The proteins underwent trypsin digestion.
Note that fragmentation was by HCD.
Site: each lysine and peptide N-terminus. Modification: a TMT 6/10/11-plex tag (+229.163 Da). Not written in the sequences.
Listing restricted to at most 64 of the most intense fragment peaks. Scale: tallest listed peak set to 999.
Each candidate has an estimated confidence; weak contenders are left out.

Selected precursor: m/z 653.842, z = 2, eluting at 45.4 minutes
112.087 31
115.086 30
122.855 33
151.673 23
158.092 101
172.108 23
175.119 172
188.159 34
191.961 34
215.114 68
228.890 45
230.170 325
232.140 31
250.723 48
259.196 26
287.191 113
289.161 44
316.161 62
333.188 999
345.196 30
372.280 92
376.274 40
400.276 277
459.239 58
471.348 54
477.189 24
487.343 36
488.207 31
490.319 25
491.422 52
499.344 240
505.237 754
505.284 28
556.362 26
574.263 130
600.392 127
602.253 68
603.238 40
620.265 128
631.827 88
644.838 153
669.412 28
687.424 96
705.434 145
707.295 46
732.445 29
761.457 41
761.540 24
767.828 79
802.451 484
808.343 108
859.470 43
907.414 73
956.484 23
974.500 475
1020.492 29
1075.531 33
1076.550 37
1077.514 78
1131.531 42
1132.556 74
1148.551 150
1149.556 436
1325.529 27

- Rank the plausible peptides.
    GLVTSN(deam)GDTGR | 0.99

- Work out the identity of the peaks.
  112.09 is imm. R-NH3; 158.09 is y1-NH3+; 175.12 is y1+; 215.11 is y2-NH3+; 230.17 is tag ion; 232.14 is y2+; 259.20 is a1+; 287.19 is b1+; 316.16 is y3-NH3+; 333.19 is y3+; 372.28 is a2+; 400.28 is b2+; 471.35 is a3+; 488.21 is y5-NH3+; 499.34 is b3+; 505.24 is y5+; 600.39 is b4+; 602.25 is y6-H2O+; 603.24 is y6-NH3+; 620.27 is y6+; 644.84 is precursor-H2O++; 669.41 is b5-H2O+; 687.42 is b5+; 707.30 is y7+; 802.45 is b6+; 808.34 is y8+; 859.47 is b7+; 907.41 is y9+; 956.48 is b8-H2O+; 974.50 is b8+; 1020.49 is y10+

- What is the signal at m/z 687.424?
  Assignment for m/z 687.424: b5+, i.e. the first 5 residues (GLVTS), charge 1+.

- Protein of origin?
  DUF1906 domain-containing protein (H0N82_01480, A0A853J0U9), residues 276 to 286; it is shared, with other genes numbering 3.

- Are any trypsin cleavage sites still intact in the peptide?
  Zero missed sites.